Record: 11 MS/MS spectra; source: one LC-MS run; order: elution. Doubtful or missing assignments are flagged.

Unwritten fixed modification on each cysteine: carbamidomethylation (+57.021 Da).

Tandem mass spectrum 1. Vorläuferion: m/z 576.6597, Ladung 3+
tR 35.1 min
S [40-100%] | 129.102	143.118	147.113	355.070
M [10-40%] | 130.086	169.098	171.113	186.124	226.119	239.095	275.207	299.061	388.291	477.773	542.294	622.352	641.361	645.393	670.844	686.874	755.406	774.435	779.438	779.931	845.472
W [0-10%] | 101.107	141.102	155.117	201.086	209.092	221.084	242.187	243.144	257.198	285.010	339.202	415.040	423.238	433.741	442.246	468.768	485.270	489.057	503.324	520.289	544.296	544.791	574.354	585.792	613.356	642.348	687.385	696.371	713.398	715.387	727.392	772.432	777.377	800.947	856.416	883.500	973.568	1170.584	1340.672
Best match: unassigned

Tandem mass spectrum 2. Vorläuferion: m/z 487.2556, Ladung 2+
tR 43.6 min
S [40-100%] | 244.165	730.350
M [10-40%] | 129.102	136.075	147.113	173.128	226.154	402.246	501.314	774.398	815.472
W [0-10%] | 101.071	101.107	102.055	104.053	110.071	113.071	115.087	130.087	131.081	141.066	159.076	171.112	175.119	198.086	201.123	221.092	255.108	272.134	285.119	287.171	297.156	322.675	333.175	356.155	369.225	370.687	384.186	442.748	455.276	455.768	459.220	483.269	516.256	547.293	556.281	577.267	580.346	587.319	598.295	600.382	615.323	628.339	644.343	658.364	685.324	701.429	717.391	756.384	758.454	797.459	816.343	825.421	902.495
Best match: DRPFVDPK - 80%
Ion assignments:
y1 147.11
y2 244.17
b2 272.13
b4 516.26
b5 615.32
b6 730.35
y1-H2O 129.10
y1-NH3 130.09
y2-H2O 226.15
y5-H2O 587.32
b2-NH3 255.11
b5-NH3 598.30
internal PFVD 459.22
imm K 101.11
Likely also present: ASGGTVVGAVR, 2+, precursor 487.28. Ions: b2 159.08, y1 175.12, y4 402.25, y5 501.31, y6 600.38, y7 701.43, y8 758.45, y9 815.47

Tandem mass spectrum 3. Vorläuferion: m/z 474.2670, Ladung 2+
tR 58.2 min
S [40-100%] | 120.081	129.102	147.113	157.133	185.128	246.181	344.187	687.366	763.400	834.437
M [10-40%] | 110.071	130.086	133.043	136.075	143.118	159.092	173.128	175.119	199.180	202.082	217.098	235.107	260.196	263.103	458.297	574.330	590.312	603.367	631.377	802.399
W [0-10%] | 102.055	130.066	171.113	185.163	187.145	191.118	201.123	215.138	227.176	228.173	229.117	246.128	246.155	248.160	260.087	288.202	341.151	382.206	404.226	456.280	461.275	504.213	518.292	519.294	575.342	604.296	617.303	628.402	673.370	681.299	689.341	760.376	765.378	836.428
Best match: IACETLLK - 80%
Ion assignments:
y1 147.11
y2 260.20
y5 603.37
y6 763.40
y6^2 382.21
y7 834.44
b2 185.13
y1-H2O 129.10
y1-NH3 130.09
a2 157.13
internal CETL 504.21
imm E 102.06
imm C(cam) 133.04

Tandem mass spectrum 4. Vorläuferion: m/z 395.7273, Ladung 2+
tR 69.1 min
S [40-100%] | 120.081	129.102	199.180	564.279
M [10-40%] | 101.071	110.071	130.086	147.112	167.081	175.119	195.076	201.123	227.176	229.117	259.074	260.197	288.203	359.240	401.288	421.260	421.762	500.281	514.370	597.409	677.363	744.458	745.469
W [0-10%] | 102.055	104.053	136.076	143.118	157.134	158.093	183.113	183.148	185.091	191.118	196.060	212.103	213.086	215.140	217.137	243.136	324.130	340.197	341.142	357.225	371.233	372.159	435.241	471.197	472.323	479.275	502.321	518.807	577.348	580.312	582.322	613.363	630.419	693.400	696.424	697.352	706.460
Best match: not identified

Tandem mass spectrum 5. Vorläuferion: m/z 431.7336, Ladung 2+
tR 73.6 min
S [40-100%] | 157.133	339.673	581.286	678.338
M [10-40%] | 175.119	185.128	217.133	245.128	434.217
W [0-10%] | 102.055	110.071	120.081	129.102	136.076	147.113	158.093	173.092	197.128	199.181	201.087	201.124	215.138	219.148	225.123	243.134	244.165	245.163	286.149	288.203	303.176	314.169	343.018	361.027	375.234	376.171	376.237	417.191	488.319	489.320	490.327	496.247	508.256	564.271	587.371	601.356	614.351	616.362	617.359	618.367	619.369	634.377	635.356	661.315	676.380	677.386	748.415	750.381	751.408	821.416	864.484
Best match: ALPFMQR - 90%
Theoretical neutral mass: 861.4531 Da; Precursor mass error: -0.5 ppm
Ion assignments:
y1 175.12
y2 303.18
y3 434.22
y4 581.29
y5 678.34
y5^2 339.67
b2 185.13
y1-NH3 158.09
y2-NH3 286.15
y3-NH3 417.19
y5-NH3 661.32
a2 157.13
internal PF-CO 217.13
internal PF 245.13
internal PFM 376.17
imm F 120.08

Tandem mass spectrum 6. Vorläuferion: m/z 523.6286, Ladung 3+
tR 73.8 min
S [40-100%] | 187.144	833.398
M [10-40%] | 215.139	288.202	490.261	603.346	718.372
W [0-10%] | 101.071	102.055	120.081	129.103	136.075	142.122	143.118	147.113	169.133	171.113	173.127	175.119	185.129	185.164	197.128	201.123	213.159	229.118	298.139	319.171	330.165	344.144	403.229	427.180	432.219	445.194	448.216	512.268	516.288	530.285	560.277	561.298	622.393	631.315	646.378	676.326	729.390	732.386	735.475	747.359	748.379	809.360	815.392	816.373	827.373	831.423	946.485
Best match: SKVPPIISADLEGSR - 90%
Theoretical neutral mass: 1567.8570 Da; Precursor mass error: +4.5 ppm
Ion assignments:
y1 175.12
y3 319.17
y4 448.22
y5 561.30
y6 676.33
y7 747.36
b6 622.39
b7 735.48
imm E 102.06
Likely also present: TLDDLSDIR, 2+, precursor 524.27. Ions: b2 215.14, y2 288.20, b3 330.17, y3 403.23, b4 445.19, y4 490.26, y5 603.35, y6 718.37, y7 833.40, y8 946.49

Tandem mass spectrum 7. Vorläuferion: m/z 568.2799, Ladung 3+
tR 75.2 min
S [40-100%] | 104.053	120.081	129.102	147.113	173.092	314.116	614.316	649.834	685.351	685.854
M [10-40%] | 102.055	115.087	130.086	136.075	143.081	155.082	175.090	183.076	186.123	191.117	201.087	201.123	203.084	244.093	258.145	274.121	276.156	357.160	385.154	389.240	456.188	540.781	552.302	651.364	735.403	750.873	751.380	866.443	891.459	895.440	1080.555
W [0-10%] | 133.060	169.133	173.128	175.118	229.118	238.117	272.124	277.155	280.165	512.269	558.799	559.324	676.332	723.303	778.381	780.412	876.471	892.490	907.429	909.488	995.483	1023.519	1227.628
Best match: unknown
A peptide near this m/z would explain some peaks: EAMAAFGKDEVYLEK, 3+, precursor 567.61. Ions: y1 147.11, b2 201.09, y2 276.16, y3 389.24, y4 552.30, y6 780.41, y7 895.44, y9 1080.56, y10 1227.63

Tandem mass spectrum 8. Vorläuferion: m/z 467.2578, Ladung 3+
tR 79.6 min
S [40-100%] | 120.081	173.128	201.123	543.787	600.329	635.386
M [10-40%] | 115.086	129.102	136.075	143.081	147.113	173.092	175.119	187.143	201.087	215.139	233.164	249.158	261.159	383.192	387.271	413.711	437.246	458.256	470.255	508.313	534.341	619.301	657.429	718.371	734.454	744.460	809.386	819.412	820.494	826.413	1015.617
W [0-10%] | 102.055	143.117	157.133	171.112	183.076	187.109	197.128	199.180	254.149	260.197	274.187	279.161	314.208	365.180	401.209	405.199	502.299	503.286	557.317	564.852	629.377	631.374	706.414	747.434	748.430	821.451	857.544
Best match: SLLFIPGDRPER - 90%
Theoretical neutral mass: 1398.7619 Da; Precursor mass error: -7.4 ppm
Ion assignments:
y1 175.12
y3 401.21
y4 557.32
y4^2 279.16
y6^2 365.18
y7 826.41
y7^2 413.71
y8^2 470.26
y9^2 543.79
y10^2 600.33
b2 201.12
b3 314.21
y7-NH3 809.39
y7-NH3^2 405.20
a2 173.13
internal LF-CO 233.16
internal LF 261.16
internal IPGD 383.19
imm E 102.06
imm F 120.08
Likely also present: AAEISAILKDQIK, 3+, precursor 467.28. Ions: b2 143.08, y1 147.11, y2 260.20, y5 631.37, y6 744.46, y7 857.54, y9 1015.62

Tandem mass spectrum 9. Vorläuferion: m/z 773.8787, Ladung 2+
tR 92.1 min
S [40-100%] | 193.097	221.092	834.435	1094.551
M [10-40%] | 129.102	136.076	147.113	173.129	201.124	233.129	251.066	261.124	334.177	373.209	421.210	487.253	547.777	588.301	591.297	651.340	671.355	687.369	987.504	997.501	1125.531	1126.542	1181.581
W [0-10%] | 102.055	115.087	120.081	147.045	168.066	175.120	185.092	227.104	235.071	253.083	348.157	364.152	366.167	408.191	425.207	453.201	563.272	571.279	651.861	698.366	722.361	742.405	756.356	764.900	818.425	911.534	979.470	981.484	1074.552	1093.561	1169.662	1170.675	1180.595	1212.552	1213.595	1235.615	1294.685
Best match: unassigned

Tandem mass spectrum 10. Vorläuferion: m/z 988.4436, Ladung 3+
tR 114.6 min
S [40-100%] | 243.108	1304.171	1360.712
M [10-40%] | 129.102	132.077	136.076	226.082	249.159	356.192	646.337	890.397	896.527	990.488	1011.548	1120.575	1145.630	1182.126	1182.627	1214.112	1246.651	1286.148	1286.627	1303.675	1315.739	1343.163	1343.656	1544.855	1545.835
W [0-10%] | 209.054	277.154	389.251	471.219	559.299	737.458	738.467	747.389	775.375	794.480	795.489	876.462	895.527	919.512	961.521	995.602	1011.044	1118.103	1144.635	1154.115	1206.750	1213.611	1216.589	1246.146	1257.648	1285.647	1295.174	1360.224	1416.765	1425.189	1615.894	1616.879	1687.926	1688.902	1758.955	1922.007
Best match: QMKYDGDTSDLSATYANLVDESPWTR - 60%
Ion assignments:
y4 559.30
y5 646.34
y6 775.38
y7 890.40
y10 1216.59
imm Y 136.08
Likely also present: NQIDQGADVVYAAAGATGLGVLQTAADNKK, 3+, precursor 987.17. Ions: b2 243.11, b3 356.19, y3 389.25, b4 471.22, y11 1144.64

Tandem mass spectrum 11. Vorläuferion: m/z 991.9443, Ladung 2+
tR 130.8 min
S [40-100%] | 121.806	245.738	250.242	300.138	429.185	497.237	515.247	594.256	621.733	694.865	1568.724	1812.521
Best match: GLGDATPDFPAM(ox)LSPMAEF - 60%
Ion assignments:
y5 594.26
b6 515.25
b6-H2O 497.24
internal PMA 300.14

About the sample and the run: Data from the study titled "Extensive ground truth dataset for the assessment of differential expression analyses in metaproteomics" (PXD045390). Proteolytic enzyme: trypsin. Instrument used: Orbitrap Exploris 480. Fragmentation used: HCD.